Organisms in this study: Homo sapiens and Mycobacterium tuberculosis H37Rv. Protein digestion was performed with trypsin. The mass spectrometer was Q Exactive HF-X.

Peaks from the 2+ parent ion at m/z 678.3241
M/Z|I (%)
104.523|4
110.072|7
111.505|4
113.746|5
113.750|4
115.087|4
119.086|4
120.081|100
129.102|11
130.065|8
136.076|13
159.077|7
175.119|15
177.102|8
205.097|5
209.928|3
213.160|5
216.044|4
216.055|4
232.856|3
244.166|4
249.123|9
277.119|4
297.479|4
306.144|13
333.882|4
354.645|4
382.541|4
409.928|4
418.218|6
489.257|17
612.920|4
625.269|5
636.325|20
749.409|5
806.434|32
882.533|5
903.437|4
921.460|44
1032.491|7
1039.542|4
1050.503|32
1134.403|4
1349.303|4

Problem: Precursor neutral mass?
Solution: The neutral mass is 1354.634 Da, from (m/z − 1.00728) × 2.

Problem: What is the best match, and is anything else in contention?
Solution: TGFEDGLFAGWR
Reliability: 99%

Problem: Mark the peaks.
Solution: 120.081 = F immonium, 921.460 = y8+, 806.434 = y7+, 1050.503 = y9+, 636.325 = y5+, 489.257 = y4+, 175.119 = y1+, 306.144 = b3+, 249.123 = internal FE-CO, 177.102 = internal GF-CO, 159.077 = b2+, 1032.491 = y9-H2O+, 418.218 = y3+, 749.409 = y6+, 205.097 = internal GF, 903.437 = y8-H2O+, 277.119 = internal FE